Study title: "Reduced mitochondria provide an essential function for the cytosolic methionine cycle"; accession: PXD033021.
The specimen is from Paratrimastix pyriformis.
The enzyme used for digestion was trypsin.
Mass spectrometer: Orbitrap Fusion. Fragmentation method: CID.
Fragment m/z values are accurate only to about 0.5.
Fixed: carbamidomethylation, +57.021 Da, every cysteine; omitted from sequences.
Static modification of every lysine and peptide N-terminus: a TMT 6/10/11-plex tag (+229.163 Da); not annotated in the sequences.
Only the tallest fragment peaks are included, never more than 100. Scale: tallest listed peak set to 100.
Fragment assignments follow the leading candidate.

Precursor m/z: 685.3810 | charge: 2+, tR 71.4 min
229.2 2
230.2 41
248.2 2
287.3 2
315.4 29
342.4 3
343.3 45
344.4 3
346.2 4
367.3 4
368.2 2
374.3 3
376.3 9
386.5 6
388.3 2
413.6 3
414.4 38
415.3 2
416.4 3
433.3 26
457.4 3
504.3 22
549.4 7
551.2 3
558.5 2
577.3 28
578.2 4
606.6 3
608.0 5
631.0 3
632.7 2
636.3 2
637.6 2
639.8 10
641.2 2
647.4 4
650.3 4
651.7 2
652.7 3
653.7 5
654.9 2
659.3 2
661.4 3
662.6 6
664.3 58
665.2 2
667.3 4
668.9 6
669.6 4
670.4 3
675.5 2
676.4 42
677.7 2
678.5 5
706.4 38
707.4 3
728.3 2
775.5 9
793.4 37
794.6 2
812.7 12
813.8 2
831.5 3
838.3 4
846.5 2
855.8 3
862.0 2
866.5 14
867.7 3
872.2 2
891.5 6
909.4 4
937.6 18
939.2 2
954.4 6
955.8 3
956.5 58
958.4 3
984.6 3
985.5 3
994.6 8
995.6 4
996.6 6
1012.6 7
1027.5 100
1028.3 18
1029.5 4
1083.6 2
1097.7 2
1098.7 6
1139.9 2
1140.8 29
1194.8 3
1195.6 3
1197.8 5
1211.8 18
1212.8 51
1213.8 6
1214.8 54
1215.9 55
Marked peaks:
m/z 376.3: y1
m/z 433.3: y2
m/z 504.3: y3
m/z 664.3: y4
m/z 793.4: y5
m/z 956.5: y6
m/z 1027.5: y7
m/z 343.3: b1
m/z 414.4: b2
m/z 577.3: b3
m/z 706.4: b4
m/z 866.5: b5
m/z 937.6: b6
m/z 994.6: b7
m/z 416.4: y2-NH3
m/z 647.4: y4-NH3
m/z 775.5: y5-H2O
m/z 315.4: a1
m/z 549.4: a3
m/z 676.4: p-H2O^2+
m/z 578.2: b3 13C
m/z 665.2: y4 13C
m/z 707.4: b4 13C
m/z 794.6: y5 13C
m/z 995.6: b7 13C
Peptide candidates:
- IAYECAGK: 99%
Mods: only the fixed ones | Calculated mass: 1368.7477 Da | Share of listed intensity explained: 55% | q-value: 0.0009 | Species: Paratrimastix pyriformis | Neutral mass: 1368.747 Da | Specificity: one end was not made by the enzyme